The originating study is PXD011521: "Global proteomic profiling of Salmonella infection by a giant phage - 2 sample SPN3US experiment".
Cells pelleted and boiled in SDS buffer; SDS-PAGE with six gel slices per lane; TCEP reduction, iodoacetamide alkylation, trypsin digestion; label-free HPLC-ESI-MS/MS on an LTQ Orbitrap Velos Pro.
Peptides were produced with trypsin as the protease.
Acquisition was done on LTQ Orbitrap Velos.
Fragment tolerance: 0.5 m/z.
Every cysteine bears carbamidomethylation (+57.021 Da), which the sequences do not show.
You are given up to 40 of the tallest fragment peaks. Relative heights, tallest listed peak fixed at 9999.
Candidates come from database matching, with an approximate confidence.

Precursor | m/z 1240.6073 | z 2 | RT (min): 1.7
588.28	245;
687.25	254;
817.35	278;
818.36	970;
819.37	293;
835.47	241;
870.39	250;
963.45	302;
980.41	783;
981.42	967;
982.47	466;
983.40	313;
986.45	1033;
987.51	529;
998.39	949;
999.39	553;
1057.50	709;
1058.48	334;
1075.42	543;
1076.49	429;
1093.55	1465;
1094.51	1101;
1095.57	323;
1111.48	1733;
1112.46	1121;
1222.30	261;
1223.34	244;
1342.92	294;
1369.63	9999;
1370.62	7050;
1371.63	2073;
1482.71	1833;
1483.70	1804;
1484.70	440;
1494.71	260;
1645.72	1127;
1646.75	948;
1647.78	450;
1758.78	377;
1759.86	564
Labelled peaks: 588.28 y4; 817.35 b7-H2O; 818.36 b7-NH3; 819.37 b7-NH3 isotope; 835.47 b7; 980.41 b8-H2O; 981.42 b8-NH3; 982.47 b8-NH3 isotope; 986.45 y7; 987.51 y7 isotope; 998.39 b8; 999.39 b8 isotope; 1057.50 y8; 1058.48 y8 isotope; 1093.55 b9-H2O; 1111.48 b9; 1112.46 b9 isotope; 1369.63 y11; 1370.62 y11 isotope; 1482.71 y12; 1483.70 y12 isotope; 1494.71 b13; 1645.72 y13; 1646.75 y13 isotope; 1758.78 y14; 1759.86 b15-H2O
What it could be:
1. QEYTSLLYIPSQAPWDLWNR, fairly confident
Modified residues: none | Formula: C116H166N28O33 | Precursor mass error: -6.9 ppm | Share of listed intensity explained: 83% | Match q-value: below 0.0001 | Observed mass: 2479.200 Da | Stretches of unproven order: Q1-L6, P10-Q12, P14-D16, L17-R20